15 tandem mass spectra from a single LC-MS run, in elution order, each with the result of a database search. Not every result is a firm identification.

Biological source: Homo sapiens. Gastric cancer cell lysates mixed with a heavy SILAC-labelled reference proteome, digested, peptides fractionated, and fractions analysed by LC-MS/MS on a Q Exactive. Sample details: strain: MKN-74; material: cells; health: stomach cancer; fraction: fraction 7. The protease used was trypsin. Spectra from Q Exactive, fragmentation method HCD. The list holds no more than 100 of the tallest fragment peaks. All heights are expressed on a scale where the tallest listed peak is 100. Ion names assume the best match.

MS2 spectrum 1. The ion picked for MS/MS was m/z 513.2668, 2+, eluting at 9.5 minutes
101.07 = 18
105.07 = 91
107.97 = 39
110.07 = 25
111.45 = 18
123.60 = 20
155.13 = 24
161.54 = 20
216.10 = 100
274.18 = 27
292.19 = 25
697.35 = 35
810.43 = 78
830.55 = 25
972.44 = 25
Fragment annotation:
* 155.13 = y1
* 292.19 = y2
* 697.35 = y5
* 810.43 = y6
* 216.10 = b2
* 274.18 = y2-18
* 101.07 = Q immonium
* 110.07 = H immonium
Peptide: SQLNQYHK[+8.0142]
Estimated confidence: 0.99
Elemental formula: C38[13C]6H68N12[15N]2O14 | Calculated monoisotopic mass: 1024.5181 Da | Explained intensity: 58% | Bond coverage: 4 of 7 | Protein: Protein POF1B (POF1B, Q8WVV4)

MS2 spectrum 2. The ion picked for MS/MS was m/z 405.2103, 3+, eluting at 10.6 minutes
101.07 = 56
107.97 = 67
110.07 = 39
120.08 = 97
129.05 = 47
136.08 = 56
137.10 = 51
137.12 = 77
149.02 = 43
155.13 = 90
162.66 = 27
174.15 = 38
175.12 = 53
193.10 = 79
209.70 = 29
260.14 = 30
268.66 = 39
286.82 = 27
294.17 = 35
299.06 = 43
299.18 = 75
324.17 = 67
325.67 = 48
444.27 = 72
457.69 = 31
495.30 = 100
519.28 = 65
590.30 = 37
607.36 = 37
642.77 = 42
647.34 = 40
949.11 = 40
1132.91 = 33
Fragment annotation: no ion series assigned
Peptide: unknown

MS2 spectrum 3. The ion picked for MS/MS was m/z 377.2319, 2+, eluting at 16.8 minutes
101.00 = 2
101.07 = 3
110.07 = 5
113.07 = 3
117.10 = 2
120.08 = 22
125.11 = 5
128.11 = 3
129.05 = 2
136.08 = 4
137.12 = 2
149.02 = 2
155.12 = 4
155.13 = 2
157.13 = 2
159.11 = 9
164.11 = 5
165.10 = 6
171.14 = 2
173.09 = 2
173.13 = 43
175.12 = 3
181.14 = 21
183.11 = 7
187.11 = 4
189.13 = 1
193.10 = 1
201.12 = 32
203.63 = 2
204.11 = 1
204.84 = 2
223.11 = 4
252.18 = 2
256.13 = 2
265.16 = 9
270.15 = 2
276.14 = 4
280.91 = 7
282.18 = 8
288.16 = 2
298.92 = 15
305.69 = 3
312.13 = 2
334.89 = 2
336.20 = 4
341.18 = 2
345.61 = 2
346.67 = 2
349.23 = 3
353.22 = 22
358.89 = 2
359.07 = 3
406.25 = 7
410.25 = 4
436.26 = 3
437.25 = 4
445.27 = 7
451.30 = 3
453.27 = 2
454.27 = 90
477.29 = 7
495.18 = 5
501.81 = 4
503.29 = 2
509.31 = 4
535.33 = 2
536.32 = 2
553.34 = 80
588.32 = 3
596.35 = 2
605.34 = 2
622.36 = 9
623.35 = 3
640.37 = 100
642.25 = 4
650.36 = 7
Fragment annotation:
* 181.14 = y1
* 282.18 = y2
* 353.22 = y3
* 454.27 = y4
* 553.34 = y5
* 640.37 = y6
* 201.12 = b2
* 164.11 = y1-17
* 265.16 = y2-17
* 336.20 = y3-17
* 436.26 = y4-18
* 437.25 = y4-17
* 535.33 = y5-18
* 536.32 = y5-17
* 622.36 = y6-18
* 183.11 = b2-18
* 173.13 = a2
* 159.11 = internal SV-28
* 173.09 = internal TA
* 187.11 = internal SV
* 270.15 = internal SVT-18
* 288.16 = internal SVT
Peptide: LSVTATR[+6.0201]
Estimated confidence: 0.99
Elemental formula: C25[13C]6H58N10O11 | Calculated monoisotopic mass: 752.4488 Da | Explained intensity: 69% | Bond coverage: 6 of 6 | Protein: Cytochrome b-c1 complex subunit 2, mitochondrial (UQCRC2, P22695)

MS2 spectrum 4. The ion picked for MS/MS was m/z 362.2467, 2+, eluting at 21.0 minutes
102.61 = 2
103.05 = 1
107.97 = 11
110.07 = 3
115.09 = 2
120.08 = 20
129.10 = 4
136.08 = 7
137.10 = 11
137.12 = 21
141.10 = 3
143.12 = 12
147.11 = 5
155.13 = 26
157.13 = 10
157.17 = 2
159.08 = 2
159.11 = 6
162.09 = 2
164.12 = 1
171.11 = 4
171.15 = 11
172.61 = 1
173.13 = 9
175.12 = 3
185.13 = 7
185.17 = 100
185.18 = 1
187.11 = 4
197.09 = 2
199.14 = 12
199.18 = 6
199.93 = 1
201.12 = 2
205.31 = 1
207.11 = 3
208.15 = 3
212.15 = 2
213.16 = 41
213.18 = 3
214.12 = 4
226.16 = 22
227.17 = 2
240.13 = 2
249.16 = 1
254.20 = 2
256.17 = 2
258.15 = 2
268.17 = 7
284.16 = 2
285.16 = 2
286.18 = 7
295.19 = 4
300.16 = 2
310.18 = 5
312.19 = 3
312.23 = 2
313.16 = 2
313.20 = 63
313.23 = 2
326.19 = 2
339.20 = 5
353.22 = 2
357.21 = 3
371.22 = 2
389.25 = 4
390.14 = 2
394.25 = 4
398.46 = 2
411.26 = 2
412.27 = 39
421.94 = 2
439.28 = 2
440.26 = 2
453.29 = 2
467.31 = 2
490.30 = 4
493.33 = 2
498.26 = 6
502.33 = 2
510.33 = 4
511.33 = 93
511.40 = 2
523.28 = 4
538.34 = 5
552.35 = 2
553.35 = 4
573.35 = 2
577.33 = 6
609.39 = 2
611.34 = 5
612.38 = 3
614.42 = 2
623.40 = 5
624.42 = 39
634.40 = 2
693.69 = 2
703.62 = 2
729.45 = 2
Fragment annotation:
* 155.13 = y1
* 226.16 = y2
* 313.20 = y3
* 412.27 = y4
* 511.33 = y5
* 256.17 = y5^2+
* 624.42 = y6
* 213.16 = b2
* 312.23 = b3
* 137.12 = y1-18
* 208.15 = y2-18
* 295.19 = y3-18
* 394.25 = y4-18
* 493.33 = y5-18
* 185.17 = a2
* 159.08 = internal SA
* 159.11 = internal VS-28
* 171.15 = internal VV-28
* 187.11 = internal VS
* 199.14 = internal VV
* 240.13 = internal VSA-18
* 258.15 = internal VSA
* 268.17 = internal VVS-18
* 286.18 = internal VVS
* 357.21 = internal VVSA
Peptide: VLVVSAK[+8.0142]
Estimated confidence: 0.99
Elemental formula: C27[13C]6H62N6[15N]2O9 | Calculated monoisotopic mass: 722.4782 Da | Explained intensity: 66% | Bond coverage: 6 of 6 | Protein: BolA-like protein 2 (BOLA2, Q9H3K6)

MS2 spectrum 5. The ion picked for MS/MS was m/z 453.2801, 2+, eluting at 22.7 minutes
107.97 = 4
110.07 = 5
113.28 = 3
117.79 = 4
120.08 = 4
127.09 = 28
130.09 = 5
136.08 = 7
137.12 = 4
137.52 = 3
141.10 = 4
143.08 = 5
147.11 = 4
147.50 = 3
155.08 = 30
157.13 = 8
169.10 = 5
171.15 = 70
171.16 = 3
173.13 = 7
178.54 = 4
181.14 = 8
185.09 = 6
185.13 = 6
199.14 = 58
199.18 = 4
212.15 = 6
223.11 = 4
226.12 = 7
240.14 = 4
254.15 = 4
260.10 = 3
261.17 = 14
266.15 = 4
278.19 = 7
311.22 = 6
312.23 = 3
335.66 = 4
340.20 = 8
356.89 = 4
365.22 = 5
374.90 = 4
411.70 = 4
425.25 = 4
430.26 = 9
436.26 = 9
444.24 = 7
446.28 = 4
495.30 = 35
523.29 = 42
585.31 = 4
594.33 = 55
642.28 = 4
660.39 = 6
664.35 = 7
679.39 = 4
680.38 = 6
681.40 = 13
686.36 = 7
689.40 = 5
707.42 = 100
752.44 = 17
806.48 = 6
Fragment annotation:
* 181.14 = y1
* 278.19 = y2
* 365.22 = y3
* 436.26 = y4
* 523.29 = y5
* 594.33 = y6
* 707.42 = y7
* 806.48 = y8
* 199.14 = b2
* 312.23 = b3
* 261.17 = y2-17
* 689.40 = y7-18
* 171.15 = a2
* 157.13 = internal LA-28
* 185.09 = internal SP
* 185.13 = internal LA
Peptide: VVLASASPR[+6.0201]
Estimated confidence: 0.99
Elemental formula: C33[13C]6H70N12O12 | Calculated monoisotopic mass: 904.5437 Da | Explained intensity: 55% | Bond coverage: 8 of 8 | Protein: Probable bifunctional dTTP/UTP pyrophosphatase/methyltransferase protein (ASMTL, O95671)

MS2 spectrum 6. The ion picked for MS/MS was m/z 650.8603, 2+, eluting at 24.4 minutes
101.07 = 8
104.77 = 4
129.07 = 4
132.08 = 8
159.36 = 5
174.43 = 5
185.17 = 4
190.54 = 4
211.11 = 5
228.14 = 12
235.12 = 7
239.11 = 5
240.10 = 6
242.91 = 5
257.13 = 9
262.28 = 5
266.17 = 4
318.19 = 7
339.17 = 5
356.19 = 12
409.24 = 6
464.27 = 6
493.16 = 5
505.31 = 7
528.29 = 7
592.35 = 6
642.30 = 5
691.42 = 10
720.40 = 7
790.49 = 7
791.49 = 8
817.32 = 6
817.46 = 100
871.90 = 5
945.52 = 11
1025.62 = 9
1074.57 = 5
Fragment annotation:
* 505.31 = y5
* 720.40 = y7
* 817.46 = y8
* 409.24 = y8^2+
* 945.52 = y9
* 228.14 = b2
* 356.19 = b3
* 318.19 = y3-17
* 464.27 = y9-18^2+
* 528.29 = y10-18^2+
* 211.11 = b2-17
* 339.17 = b3-17
* 257.13 = internal QQ
* 101.07 = Q immonium
Peptide: LNQQPSQGLGPR[+6.0201]
Estimated confidence: 0.70
Other contenders: something unlisted, probability 0.30

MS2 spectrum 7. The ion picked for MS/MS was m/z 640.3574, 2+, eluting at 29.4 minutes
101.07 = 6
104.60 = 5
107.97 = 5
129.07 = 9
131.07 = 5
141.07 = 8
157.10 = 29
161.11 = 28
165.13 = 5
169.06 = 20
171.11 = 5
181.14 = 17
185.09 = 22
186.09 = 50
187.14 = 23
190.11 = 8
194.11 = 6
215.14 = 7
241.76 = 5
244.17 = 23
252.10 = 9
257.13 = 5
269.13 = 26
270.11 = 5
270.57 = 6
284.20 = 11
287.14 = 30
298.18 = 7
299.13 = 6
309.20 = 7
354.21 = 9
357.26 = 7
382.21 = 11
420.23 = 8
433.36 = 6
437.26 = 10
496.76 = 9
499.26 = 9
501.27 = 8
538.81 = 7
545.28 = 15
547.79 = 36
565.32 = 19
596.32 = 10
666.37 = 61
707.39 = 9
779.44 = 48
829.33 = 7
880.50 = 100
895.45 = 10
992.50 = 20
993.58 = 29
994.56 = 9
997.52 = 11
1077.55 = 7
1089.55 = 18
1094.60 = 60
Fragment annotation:
* 181.14 = y1
* 309.20 = y2
* 437.26 = y3
* 565.32 = y4
* 666.37 = y5
* 779.44 = y6
* 880.50 = y7
* 993.58 = y8
* 186.09 = b2
* 287.14 = b3
* 501.27 = b5
* 420.23 = y3-17
* 538.81 = y9-18^2+
* 169.06 = b2-17
* 269.13 = b3-18
* 270.11 = b3-17
* 382.21 = b4-18
* 187.14 = internal TL-28
* 215.14 = internal TL
* 257.13 = internal QQ
* 101.07 = Q immonium
Peptide: GQTLTLTQQQR[+6.0201]
Estimated confidence: 0.99
Elemental formula: C46[13C]6H92N18O19 | Calculated monoisotopic mass: 1278.6987 Da | Explained intensity: 52% | Bond coverage: 9 of 10 | Protein: Calcium-transporting ATPase type 2C member 1 (ATP2C1, P98194)

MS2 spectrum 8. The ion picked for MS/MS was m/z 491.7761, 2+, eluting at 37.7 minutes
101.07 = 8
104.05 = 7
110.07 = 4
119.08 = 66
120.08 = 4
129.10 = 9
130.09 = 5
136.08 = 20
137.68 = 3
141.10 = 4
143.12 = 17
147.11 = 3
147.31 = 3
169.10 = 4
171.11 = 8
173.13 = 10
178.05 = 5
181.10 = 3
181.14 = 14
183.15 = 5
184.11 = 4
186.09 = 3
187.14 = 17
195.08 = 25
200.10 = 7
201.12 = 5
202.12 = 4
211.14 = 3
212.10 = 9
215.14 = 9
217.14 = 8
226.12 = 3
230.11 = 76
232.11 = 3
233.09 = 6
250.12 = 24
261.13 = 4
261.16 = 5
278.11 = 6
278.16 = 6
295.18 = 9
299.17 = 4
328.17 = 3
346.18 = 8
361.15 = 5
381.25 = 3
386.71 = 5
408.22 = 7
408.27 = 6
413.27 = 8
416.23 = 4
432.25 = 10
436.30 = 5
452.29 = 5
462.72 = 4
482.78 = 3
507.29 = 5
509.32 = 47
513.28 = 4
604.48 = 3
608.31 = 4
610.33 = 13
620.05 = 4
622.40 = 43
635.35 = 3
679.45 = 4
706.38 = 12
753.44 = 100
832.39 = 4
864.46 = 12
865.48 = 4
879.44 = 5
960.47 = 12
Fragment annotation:
* 181.14 = y1
* 295.18 = y2
* 408.27 = y3
* 509.32 = y4
* 622.40 = y5
* 753.44 = y6
* 230.11 = b2
* 361.15 = b3
* 278.16 = y2-17
* 864.46 = y7-17
* 432.25 = y7-18^2+
* 212.10 = b2-18
* 202.12 = a2
* 482.78 = prec-18^2+
* 187.14 = internal IT-28
* 215.14 = internal IT
* 346.18 = internal MIT
* 101.07 = Q immonium
* 104.05 = M immonium
Peptide: TQMITINR[+6.0201]
Estimated confidence: 0.99
Elemental formula: C34[13C]6H73N13O13S | Calculated monoisotopic mass: 981.5373 Da | Explained intensity: 49% | Bond coverage: 6 of 7 | Protein: Cell division cycle and apoptosis regulator protein 1 (CCAR1, Q8IX12)

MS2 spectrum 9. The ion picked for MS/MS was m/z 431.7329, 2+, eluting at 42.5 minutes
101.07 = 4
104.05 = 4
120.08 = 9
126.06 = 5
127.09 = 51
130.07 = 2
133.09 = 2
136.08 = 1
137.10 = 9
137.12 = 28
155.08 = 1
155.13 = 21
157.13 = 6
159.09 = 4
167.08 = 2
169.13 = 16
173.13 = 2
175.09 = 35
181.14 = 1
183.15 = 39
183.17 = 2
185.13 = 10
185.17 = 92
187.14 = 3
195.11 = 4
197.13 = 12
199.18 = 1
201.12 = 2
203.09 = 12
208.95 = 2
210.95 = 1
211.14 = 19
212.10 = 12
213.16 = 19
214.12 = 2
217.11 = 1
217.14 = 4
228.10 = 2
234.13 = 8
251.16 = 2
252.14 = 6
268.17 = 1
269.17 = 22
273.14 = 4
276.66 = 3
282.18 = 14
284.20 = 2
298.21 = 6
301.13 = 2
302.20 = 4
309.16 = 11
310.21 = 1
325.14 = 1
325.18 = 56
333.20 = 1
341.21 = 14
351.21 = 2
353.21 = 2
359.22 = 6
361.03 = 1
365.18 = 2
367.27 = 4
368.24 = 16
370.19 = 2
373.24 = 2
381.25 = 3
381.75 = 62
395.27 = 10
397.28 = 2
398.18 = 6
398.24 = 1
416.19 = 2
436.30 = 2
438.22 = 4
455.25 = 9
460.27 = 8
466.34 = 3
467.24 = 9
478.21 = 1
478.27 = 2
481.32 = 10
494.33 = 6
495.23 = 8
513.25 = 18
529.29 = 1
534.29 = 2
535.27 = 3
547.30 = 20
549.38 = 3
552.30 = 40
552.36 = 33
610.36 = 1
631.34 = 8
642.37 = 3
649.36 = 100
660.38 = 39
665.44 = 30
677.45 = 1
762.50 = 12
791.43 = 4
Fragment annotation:
* 155.13 = y1
* 302.20 = y2
* 359.22 = y3
* 460.27 = y4
* 547.30 = y5
* 660.38 = y6
* 791.43 = y7
* 203.09 = b2
* 137.12 = y1-18
* 341.21 = y3-18
* 529.29 = y5-18
* 642.37 = y6-18
* 175.09 = a2
* 104.05 = M immonium
* 120.08 = F immonium
Peptide: AMLSTGFK[+8.0142]
Estimated confidence: 0.90
Elemental formula: C32[13C]6H63N7[15N]2O11S | Calculated monoisotopic mass: 861.4510 Da | Explained intensity: 19% | Bond coverage: 7 of 7

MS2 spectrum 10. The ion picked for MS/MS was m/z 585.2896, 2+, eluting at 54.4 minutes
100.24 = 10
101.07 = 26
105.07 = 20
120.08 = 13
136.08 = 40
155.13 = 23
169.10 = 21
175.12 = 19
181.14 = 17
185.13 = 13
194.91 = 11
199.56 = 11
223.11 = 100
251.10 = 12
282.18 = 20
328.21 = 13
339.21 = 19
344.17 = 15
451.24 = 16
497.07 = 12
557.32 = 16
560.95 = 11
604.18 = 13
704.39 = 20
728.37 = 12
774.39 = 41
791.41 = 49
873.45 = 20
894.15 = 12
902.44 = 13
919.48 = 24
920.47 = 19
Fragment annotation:
* 181.14 = y1
* 328.21 = y2
* 557.32 = y4
* 704.39 = y5
* 791.41 = y6
* 919.48 = y7
* 251.10 = b2
* 774.39 = y6-17
* 902.44 = y7-17
* 451.24 = y7-18^2+
* 223.11 = a2
* 101.07 = Q immonium
* 120.08 = F immonium
* 136.08 = Y immonium
Peptide: SYQSFQTFR[+6.0201]
Estimated confidence: 0.99
Elemental formula: C47[13C]6H74N14O16 | Calculated monoisotopic mass: 1168.5609 Da | Explained intensity: 59% | Bond coverage: 6 of 8 | Protein: General transcription factor 3C polypeptide 1 (GTF3C1, Q12789)

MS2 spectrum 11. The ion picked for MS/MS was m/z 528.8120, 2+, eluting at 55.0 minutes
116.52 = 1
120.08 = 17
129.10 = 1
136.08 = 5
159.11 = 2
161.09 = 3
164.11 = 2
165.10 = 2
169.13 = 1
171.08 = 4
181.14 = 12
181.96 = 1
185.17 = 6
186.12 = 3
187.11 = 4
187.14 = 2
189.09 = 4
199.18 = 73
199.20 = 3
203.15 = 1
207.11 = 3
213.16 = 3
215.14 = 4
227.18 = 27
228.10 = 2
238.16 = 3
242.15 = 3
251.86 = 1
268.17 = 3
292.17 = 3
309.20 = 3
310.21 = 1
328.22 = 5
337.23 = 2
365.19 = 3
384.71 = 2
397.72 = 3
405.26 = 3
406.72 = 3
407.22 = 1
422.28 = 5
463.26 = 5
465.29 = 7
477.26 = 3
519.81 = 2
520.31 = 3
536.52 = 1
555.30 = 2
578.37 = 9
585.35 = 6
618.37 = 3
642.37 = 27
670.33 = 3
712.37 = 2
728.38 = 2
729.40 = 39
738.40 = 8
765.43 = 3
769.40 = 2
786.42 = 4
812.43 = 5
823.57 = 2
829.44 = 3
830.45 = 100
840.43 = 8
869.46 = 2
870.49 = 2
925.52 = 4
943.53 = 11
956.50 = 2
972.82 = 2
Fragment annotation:
* 181.14 = y1
* 309.20 = y2
* 422.28 = y3
* 585.35 = y4
* 642.37 = y5
* 729.40 = y6
* 830.45 = y7
* 943.53 = y8
* 227.18 = b2
* 328.22 = b3
* 164.11 = y1-17
* 292.17 = y2-17
* 405.26 = y3-17
* 712.37 = y6-17
* 812.43 = y7-18
* 406.72 = y7-18^2+
* 407.22 = y7-17^2+
* 925.52 = y8-18
* 463.26 = y8-18^2+
* 310.21 = b3-18
* 199.18 = a2
* 519.81 = prec-18^2+
* 161.09 = internal TS-28
* 171.08 = internal TS-18
* 187.14 = internal LT-28
* 189.09 = internal TS
* 215.14 = internal LT
* 242.15 = internal LQ
* 136.08 = Y immonium
Peptide: LLTSGYLQR[+6.0201]
Estimated confidence: 0.99
Elemental formula: C41[13C]6H79N13O14 | Calculated monoisotopic mass: 1055.6071 Da | Explained intensity: 72% | Bond coverage: 8 of 8 | Protein: Ubiquitin thioesterase OTUB1 (OTUB1, Q96FW1)

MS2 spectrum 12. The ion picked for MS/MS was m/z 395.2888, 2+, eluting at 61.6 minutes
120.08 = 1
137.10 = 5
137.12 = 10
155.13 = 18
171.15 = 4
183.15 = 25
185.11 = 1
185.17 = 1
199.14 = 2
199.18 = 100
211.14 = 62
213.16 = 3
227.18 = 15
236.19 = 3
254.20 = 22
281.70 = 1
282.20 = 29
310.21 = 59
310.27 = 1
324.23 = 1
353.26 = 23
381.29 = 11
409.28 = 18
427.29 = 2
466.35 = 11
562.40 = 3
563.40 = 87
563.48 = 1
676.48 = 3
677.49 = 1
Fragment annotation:
* 155.13 = y1
* 254.20 = y2
* 353.26 = y3
* 466.35 = y4
* 563.40 = y5
* 282.20 = y5^2+
* 227.18 = b2
* 324.23 = b3
* 137.12 = y1-18
* 236.19 = y2-18
* 199.18 = a2
* 171.15 = internal VV-28
* 183.15 = internal IP-28
* 185.17 = internal LV-28
* 199.14 = internal VV
* 211.14 = internal IP
* 213.16 = internal LV
* 310.21 = internal PLV
* 409.28 = internal PLVV
Peptide: IIPLVVK[+8.0142]
Estimated confidence: 0.98
Elemental formula: C33[13C]6H72N6[15N]2O8 | Calculated monoisotopic mass: 788.5615 Da | Explained intensity: 94% | Bond coverage: 5 of 6

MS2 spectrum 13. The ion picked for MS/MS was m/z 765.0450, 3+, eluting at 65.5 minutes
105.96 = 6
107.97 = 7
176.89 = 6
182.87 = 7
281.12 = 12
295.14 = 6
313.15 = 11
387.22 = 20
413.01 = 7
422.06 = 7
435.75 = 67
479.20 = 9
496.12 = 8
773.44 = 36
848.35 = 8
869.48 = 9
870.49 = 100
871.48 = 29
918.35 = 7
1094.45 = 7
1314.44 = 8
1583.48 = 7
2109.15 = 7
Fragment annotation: no ion series assigned
Peptide: unidentified

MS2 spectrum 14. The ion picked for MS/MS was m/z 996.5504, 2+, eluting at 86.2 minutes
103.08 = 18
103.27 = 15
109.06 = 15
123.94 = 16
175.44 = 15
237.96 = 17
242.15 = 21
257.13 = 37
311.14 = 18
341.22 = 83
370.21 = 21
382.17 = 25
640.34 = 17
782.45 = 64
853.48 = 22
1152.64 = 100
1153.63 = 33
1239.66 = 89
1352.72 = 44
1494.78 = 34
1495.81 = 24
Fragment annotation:
* 782.45 = y8
* 853.48 = y9
* 1152.64 = y12
* 1239.66 = y13
* 242.15 = b2
* 370.21 = b3
* 640.34 = b6
* 257.13 = internal QQ
Peptide: LQQQAALSPTTAPAVSSVSK[+8.0142]
Estimated confidence: 0.90
Elemental formula: C79[13C]6H146N22[15N]2O30 | Calculated monoisotopic mass: 1991.0779 Da | Explained intensity: 51% | Bond coverage: 7 of 19 | Protein: Transcriptional repressor p66-beta (GATAD2B, Q8WXI9)

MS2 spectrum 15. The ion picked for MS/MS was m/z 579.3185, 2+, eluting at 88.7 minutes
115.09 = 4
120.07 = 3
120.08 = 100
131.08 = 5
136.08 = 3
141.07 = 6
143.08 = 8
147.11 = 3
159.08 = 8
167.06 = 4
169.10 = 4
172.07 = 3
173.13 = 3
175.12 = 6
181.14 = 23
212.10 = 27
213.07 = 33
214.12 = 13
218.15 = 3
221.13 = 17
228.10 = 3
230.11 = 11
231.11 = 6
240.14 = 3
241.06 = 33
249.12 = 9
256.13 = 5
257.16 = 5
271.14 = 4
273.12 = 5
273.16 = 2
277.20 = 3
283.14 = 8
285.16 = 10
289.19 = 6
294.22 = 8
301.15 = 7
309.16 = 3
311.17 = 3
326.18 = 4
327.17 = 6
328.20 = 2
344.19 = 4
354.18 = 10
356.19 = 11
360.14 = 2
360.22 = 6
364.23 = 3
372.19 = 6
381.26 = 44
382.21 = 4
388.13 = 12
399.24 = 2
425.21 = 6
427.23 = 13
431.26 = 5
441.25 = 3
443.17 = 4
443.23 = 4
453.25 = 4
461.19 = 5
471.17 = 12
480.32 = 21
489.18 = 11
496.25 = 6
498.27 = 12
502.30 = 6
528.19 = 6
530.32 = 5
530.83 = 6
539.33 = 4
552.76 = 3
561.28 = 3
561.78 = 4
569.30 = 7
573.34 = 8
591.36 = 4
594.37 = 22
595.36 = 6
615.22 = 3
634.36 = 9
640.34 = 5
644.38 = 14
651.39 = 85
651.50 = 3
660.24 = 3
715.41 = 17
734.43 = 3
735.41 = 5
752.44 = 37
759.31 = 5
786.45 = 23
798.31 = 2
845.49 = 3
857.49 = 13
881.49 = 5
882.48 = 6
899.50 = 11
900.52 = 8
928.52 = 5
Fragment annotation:
* 175.12 = y1
* 715.41 = y7
* 786.45 = y8
* 857.49 = y9
* 928.52 = y10
* 159.08 = b2
* 230.11 = b3
* 301.15 = b4
* 372.19 = b5
* 443.23 = b6
* 882.48 = b11
* 141.07 = b2-18
* 212.10 = b3-18
* 283.14 = b4-18
* 354.18 = b5-18
* 425.21 = b6-18
* 131.08 = a2
* 273.16 = a4
* 344.19 = a5
Peptide: ASAAAALAPSATR
Estimated confidence: 0.90
Other contenders: ASAAAAALPSATR, probability 0.05
Elemental formula: C48H84N16O17 | Calculated monoisotopic mass: 1156.6200 Da | Explained intensity: 18% | Bond coverage: 7 of 12 | Protein: Centromere protein V (CENPV, Q7Z7K6)